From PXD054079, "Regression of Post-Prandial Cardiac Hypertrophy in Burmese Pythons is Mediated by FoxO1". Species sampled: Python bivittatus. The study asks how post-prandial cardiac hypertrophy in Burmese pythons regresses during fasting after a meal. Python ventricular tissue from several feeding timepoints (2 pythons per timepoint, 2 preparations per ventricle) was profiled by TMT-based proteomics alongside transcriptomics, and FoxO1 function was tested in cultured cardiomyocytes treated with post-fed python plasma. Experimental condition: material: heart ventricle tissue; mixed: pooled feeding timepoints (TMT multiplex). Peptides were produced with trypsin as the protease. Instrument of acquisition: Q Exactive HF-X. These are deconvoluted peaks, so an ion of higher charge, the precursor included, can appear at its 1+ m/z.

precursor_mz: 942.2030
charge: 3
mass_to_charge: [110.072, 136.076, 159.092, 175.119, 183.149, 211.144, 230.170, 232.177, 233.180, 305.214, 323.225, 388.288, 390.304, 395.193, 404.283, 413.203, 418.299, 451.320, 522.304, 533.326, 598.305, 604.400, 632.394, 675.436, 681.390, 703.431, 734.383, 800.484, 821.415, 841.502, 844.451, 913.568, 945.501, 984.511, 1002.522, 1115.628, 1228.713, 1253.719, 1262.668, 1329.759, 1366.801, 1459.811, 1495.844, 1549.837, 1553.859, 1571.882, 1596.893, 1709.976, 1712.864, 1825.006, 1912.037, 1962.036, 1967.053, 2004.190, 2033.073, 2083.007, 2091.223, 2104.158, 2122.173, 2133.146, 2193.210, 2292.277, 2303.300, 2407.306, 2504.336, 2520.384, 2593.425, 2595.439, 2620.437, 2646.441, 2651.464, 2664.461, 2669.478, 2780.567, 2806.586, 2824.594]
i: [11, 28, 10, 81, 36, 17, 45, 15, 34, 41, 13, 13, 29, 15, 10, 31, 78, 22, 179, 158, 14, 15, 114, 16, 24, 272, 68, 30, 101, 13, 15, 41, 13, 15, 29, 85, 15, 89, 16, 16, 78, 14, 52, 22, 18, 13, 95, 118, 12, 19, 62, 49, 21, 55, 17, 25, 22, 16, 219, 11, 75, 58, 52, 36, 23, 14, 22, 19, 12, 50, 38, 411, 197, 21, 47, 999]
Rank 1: [TMTpro]-LDVAPISDITEIK[TMTpro]SPDTFVR (prob. 99%)
Modified residues: a TMTpro tag on the N-terminus and a TMTpro tag on K13
Chemical formula: C115[13C]14H212N26[15N]4O39
Theoretical neutral mass: 2823.5879 Da
Precursor error: -0.3 ppm
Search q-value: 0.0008
Source protein: Electron transfer flavoprotein subunit alpha (ETFA, A0A9F3QTM5)
Location: 114-133
Precursor neutral mass: 2823.587 Da
Ions assigned: y1 175.12 | y4 522.30 | y6 734.38 | y7 821.42 | y8 1253.72 | y9 1366.80 | y10 1495.84 | y11 1596.89 | y12 1709.98 | y13 1825.01 | y14 1912.04 | y16 2122.17 | y17 2193.21 | y18 2292.28 | y19 2407.31 | b1 418.30 | b2 533.33 | b3 632.39 | b4 703.43 | b5 800.48 | b6 913.57 | b8 1115.63 | b9 1228.71 | b10 1329.76 | b12 1571.88 | b13 2004.19 | b14 2091.22 | b16 2303.30 | y16-18 2104.16 | a1 390.30 | a3 604.40 | a4 675.44 | parent 2824.59 | int. PI-28 183.15 | int. PI 211.14 | int. PISD 413.20 | tag ion 305.21